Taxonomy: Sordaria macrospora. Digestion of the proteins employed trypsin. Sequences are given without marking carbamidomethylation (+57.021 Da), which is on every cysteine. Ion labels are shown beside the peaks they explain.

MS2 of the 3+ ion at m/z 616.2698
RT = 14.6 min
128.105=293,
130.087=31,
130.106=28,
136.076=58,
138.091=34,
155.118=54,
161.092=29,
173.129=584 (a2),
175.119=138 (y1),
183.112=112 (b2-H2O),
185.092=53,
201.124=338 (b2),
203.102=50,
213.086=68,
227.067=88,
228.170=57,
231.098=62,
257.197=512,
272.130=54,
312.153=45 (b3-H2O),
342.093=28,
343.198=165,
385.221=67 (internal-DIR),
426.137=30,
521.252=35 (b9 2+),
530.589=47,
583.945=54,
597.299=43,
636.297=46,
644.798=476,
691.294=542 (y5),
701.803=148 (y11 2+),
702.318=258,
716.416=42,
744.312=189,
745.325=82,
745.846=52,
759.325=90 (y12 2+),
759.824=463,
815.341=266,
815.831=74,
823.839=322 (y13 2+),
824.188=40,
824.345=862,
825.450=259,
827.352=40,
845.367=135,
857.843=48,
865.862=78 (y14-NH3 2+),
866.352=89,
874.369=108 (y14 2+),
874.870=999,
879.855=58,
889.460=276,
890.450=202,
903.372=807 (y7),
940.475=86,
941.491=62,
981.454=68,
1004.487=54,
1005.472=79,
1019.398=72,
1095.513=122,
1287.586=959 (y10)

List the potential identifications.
{"VTEDDIRDPDNCQNR": 0.99}

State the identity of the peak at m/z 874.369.
You are looking at y14 2+ at m/z 874.369, which corresponds to the last 14 residues (TEDDIRDPDNCQNR), charge 2+.

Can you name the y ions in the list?
y1, y5, y7, y10, y11, y12, y13 and y14.